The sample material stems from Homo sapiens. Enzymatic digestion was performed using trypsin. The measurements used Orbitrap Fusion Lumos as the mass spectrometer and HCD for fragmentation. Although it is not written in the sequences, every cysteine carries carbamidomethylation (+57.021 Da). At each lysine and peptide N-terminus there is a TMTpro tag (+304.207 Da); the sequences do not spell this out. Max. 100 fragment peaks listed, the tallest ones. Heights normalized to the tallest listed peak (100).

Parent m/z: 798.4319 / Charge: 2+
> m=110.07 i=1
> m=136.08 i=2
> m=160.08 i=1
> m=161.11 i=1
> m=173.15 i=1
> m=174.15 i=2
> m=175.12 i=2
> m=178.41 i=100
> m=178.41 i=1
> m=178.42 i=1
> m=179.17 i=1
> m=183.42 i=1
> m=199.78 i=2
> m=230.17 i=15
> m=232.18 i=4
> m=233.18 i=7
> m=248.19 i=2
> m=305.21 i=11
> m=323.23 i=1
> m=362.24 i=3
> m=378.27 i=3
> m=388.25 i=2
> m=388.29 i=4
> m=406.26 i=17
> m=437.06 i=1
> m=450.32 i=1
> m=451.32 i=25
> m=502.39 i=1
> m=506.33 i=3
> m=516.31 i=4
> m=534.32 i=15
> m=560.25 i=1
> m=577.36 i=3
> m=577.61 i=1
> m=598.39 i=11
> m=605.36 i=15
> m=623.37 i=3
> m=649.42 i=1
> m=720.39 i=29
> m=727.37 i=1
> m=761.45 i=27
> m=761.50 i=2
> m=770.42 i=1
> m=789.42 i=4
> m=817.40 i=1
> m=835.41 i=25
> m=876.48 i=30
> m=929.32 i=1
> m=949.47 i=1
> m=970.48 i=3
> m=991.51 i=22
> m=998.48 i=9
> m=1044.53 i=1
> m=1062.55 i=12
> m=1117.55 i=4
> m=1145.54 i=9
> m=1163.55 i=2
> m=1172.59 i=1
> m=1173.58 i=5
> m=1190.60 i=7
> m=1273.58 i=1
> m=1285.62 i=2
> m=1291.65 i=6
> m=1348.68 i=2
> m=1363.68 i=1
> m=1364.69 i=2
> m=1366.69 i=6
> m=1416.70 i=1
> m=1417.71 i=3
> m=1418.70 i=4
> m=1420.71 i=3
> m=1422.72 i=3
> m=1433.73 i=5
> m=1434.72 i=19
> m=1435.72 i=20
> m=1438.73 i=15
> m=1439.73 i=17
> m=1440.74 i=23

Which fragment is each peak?
y1 +K = 451.32 | y2 +F = 598.39 | y3 +Y = 761.45 | y4 +D = 876.48 | y5 +N[Deamidated] = 991.51 | y6 +A = 1062.55 | y7 +Q = 1190.60 | b1 +T = 406.26 | b2 +Q = 534.32 | b3 +A = 605.36 | b4 +N[Deamidated] = 720.39 | b5 +D = 835.41 | b6 +Y = 998.48 | b7 +F = 1145.54 | y6-18 = 1044.53 | y7-18 = 1172.59 | y7-17 = 1173.58 | b2-18 = 516.31 | b5-18 = 817.40 | a1 = 378.27 | a2 = 506.33 | a3 = 577.36 | a6 = 970.48 | a7 = 1117.55 | precursor-18^2+ = 789.42 | immonium Y = 136.08 | intact tag = 305.21

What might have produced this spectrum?
TQAN[Deamidated]DYFK, confident

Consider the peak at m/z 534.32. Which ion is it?
Ion b2 is the peak at m/z 534.32: the first 2 residues (TQ), charge 1+.

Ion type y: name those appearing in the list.
y1, y2, y3, y4, y5, y6 and y7.